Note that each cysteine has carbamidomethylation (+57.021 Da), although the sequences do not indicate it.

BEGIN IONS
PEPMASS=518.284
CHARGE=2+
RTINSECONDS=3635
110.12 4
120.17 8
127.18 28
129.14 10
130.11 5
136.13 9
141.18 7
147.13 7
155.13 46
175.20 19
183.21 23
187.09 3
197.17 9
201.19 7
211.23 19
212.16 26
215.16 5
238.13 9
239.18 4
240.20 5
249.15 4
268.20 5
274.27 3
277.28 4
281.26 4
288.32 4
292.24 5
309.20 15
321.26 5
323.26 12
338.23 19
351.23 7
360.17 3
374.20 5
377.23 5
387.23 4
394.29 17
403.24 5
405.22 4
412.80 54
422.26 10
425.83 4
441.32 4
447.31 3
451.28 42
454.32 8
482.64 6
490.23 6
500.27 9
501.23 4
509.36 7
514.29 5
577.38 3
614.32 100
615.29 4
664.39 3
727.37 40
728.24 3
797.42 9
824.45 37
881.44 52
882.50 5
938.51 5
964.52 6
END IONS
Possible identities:
* [Delta:H(2)C(2)]-AGGPLYLYR (prob. 80%)
Fragment assignments:
127.18  a2
136.13  imm Y
155.13  b2
175.20  y1
212.16  b3
309.20  b4
321.26  y2-NH3
338.23  y2
394.29  a5
412.80  y6^2+
422.26  b5
441.32  y7^2+
451.28  y3
509.36  precursor-H2O^2+
614.32  y4
615.29  y4 isotope
727.37  y5
728.24  y5 isotope
824.45  y6
881.44  y7
882.50  y7 isotope
938.51  y8

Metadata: The biological material was derived from Salmonella phage SPN3US. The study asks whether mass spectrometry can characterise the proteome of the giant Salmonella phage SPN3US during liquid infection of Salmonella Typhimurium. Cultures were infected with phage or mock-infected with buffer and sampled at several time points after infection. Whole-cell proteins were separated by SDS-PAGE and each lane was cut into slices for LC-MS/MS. Sample details: material: cells; medium: M9CA medium with glucose. Peptides were produced with trypsin as the protease. Tandem mass spectra were obtained on Orbitrap Fusion Lumos. Fragment tolerance: 0.5 m/z.